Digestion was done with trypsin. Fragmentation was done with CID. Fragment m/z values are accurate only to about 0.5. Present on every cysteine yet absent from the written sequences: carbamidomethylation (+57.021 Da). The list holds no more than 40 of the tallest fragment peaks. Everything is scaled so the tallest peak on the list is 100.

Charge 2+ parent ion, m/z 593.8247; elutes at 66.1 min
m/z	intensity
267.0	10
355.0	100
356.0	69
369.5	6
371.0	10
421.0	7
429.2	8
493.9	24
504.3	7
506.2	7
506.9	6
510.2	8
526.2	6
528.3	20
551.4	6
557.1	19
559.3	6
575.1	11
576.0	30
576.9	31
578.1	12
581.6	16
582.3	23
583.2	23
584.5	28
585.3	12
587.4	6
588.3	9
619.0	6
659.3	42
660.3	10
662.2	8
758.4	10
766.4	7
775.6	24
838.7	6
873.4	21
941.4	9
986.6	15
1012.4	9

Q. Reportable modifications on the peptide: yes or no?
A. Nope.

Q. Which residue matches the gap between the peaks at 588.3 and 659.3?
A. The observed gap, 71.0, agrees with the residue mass of alanine (A), 71.0.

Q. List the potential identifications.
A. SLLDVADNLAR, confident

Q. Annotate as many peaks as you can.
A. b4 429.2 | y9++ 493.9 | b5-H2O 510.2 | b5 528.3 | y5 588.3 | y6 659.3 | y6 iso1 660.3 | y7 758.4 | y8 873.4 | b9 941.4 | y9 986.6 | b10 1012.4

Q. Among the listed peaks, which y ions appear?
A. y5, y6, y7, y8 and y9.

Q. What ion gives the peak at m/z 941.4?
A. mz=941.4; ion=b9; description=the first 9 residues (SLLDVADNL), charge 1+

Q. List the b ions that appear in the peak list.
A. b4, b5, b9 and b10.

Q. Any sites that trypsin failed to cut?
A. The peptide contains none.